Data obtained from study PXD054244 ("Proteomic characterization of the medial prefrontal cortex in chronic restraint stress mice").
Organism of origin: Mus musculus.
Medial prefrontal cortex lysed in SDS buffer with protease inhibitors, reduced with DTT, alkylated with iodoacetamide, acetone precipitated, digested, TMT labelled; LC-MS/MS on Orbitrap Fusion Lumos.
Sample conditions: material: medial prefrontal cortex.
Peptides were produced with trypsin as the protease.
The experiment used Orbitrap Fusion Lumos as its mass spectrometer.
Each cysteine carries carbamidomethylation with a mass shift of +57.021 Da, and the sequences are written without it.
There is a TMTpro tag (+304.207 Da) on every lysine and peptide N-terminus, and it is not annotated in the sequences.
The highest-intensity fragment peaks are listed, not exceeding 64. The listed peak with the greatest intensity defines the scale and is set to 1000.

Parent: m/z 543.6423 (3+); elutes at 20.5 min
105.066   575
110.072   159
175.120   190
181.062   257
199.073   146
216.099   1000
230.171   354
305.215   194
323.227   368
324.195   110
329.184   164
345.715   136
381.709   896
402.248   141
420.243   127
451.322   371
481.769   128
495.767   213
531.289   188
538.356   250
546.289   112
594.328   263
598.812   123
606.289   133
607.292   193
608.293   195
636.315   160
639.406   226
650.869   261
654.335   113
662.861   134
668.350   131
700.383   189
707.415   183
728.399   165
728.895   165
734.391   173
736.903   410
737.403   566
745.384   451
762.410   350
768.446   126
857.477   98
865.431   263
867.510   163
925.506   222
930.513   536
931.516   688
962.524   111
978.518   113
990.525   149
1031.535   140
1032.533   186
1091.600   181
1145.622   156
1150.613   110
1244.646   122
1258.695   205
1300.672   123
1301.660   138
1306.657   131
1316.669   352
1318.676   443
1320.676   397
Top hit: RGEDVETSK
Est. probability: 99%
Other possibilities: -
Mods: only the fixed ones
Elemental formula: C56[13C]14H119N15[15N]4O24
Matched intensity: 24%
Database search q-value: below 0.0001
Source protein: Endothelial differentiation-related factor 1 (Edf1, Q9JMG1)
Taxon: Mus musculus
Residues whose order the peaks leave open: R1-E3
Peak assignments:
105.066   575 unassigned
110.072   159 unassigned
175.120   190 unassigned
181.062   257 unassigned
199.073   146 unassigned
216.099   1000 unassigned
230.171   354 unassigned
305.215   194 intact tag
323.227   368 unassigned
324.195   110 b3^2
329.184   164 unassigned
345.715   136 unassigned
381.709   896 b4^2
402.248   141 unassigned
420.243   127 unassigned
451.322   371 y1
481.769   128 unassigned
495.767   213 b6^2
531.289   188 unassigned
538.356   250 y2
546.289   112 b7^2
594.328   263 unassigned
598.812   123 unassigned
606.289   133 unassigned
607.292   193 unassigned
608.293   195 unassigned
636.315   160 unassigned
639.406   226 y3
650.869   261 unassigned
654.335   113 unassigned
662.861   134 unassigned
668.350   131 unassigned
700.383   189 unassigned
707.415   183 unassigned
728.399   165 unassigned
728.895   165 unassigned
734.391   173 unassigned
736.903   410 unassigned
737.403   566 unassigned
745.384   451 b4-17
762.410   350 b4
768.446   126 y4
857.477   98 unassigned
865.431   263 unassigned
867.510   163 y5
925.506   222 unassigned
930.513   536 unassigned
931.516   688 unassigned
962.524   111 a6
978.518   113 unassigned
990.525   149 b6
1031.535   140 unassigned
1032.533   186 unassigned
1091.600   181 unassigned
1145.622   156 unassigned
1150.613   110 unassigned
1244.646   122 unassigned
1258.695   205 unassigned
1300.672   123 unassigned
1301.660   138 unassigned
1306.657   131 unassigned
1316.669   352 unassigned
1318.676   443 unassigned
1320.676   397 unassigned